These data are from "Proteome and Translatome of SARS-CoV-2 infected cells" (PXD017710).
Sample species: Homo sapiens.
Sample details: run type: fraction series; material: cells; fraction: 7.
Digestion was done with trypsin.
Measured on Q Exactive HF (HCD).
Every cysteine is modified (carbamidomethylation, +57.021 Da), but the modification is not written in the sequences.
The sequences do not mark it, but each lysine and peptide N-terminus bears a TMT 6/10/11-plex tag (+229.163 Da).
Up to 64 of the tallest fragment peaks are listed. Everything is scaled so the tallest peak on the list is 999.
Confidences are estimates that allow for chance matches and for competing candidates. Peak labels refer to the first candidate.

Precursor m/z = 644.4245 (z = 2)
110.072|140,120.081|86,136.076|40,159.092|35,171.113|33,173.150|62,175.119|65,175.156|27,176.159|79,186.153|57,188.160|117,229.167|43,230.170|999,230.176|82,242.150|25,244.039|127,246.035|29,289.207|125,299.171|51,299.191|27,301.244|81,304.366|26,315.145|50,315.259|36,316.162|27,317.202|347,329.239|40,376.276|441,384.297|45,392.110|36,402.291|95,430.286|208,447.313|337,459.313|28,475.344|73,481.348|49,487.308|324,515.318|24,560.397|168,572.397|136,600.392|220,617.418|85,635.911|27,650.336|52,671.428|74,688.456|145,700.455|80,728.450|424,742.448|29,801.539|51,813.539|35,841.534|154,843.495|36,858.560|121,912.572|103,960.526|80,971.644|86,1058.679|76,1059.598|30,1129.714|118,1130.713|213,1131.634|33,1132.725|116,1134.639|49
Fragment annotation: 230.17 [intact tag], 376.28 [y1], 728.45 [b5], 317.20 [b1], 447.31 [y2], 487.31 [b3], 600.39 [b4], 430.29 [b2], 560.40 [y3], 841.53 [b6], 688.46 [y4], 572.40 [a4], 289.21 [a1], 858.56 [y6], 912.57 [b7], 402.29 [a2], 971.64 [y7], 700.46 [a5], 671.43 [y4-NH3], 299.17 [internal-GLQ], 801.54 [y5], 813.54 [a6], 171.11 [internal-LG], 459.31 [a3], 635.91 [p-NH3(2+)], 242.15 [internal-LQ]
Proposed sequence: SLGLQLAK (99%)
PTMs: only the fixed ones
Monoisotopic mass: 1286.8328 Da
Cleavages seen: 7 of 7
From protein: Laminin subunit gamma-2 (LAMC2, Q13753)
Position in protein: 676-683
Protein's organism: Homo sapiens
Residues whose order the peaks leave open: none